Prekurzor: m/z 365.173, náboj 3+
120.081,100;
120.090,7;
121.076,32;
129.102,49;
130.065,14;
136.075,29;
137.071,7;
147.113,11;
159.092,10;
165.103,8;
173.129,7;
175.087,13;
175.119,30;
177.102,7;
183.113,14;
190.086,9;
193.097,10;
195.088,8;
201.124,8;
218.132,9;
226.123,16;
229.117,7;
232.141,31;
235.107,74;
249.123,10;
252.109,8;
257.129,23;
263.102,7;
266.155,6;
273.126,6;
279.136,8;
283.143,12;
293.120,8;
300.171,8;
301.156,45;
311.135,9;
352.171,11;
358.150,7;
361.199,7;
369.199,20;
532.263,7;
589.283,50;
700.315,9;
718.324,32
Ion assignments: 175.119 is y1; 232.141 is y2; 369.199 is y3; 532.263 is y4; 589.283 is y5; 718.324 is y6; 229.117 is b2; 352.171 is y3-NH3; 700.315 is y6-H2O; 201.124 is a2; 195.088 is int(HG); 235.107 is int(DF-CO); 263.102 is int(DF); 358.150 is int(GYH); 120.081 is Imm-F; 136.075 is Imm-Y
First choice: LDFEGYHGR (prob. 99%)
Chemical formula: C49H68N14O15
Calculated mass: 1092.4989 Da
Explained intensity: 53%
Cleavages seen: 7 of 8
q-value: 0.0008
Protein match: Uncharacterized protein (NFIA_059970, A1DPC0)
Location: 37-45
Residues whose order the peaks leave open: L1-D2

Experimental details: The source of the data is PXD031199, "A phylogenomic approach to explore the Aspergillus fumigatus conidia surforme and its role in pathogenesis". Protein cleavage by trypsin. Acquisition instrument: Q Exactive HF.